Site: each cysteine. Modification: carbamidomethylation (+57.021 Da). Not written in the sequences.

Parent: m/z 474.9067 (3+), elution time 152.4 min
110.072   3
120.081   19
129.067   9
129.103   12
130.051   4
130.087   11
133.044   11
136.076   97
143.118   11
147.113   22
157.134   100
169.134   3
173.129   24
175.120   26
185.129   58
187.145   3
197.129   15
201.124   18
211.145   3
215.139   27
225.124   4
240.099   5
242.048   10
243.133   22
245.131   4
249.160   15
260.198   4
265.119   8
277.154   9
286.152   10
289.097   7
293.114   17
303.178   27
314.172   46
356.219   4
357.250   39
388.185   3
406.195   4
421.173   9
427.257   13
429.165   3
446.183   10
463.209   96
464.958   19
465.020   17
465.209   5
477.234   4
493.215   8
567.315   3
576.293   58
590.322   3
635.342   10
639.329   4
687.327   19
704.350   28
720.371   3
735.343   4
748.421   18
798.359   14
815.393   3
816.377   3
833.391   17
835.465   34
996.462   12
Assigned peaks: 175.120 y1, 303.178 y2, 463.209 y3, 576.293 y4, 704.350 y5, 833.391 y6, 996.462 y7, 185.129 b2, 314.172 b3, 427.257 b4, 590.322 b5, 286.152 y2-NH3, 446.183 y3-NH3, 687.327 y5-NH3, 815.393 y6-H2O, 816.377 y6-NH3, 157.134 a2, 215.139 int(LE-CO), 225.124 int(LE-H2O), 243.133 int(LE), 249.160 int(LY-CO), 265.119 int(YE-CO), 277.154 int(LY), 289.097 int(CQ), 293.114 int(YE), 356.219 int(LEL), 388.185 int(ELY-H2O), 406.195 int(ELY), 421.173 int(YEQ), 133.044 imm. C(cam), 136.076 imm. Y
Putative peptide: ALELYEQLCQR
Certainty: firm, 99%
Chemical formula: C61H99N17O20S | Theoretical neutral mass: 1421.6973 Da | Error: +0.7 ppm | Explained intensity: 68% | From protein: Cytoplasmic dynein 2 heavy chain 1 (DYNC2H1, Q8NCM8) | Protein's organism: Homo sapiens | Order taken from the database: A1-L2

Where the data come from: Sample source (organism): Homo sapiens. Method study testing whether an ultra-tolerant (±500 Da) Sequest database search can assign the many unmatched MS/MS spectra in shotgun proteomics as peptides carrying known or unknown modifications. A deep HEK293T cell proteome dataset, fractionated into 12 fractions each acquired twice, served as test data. Sample conditions: strain: HEK293T; material: cells; method: Q Exactive, data-dependent MS/MS. Proteolysis: trypsin. Fragmentation used: HCD.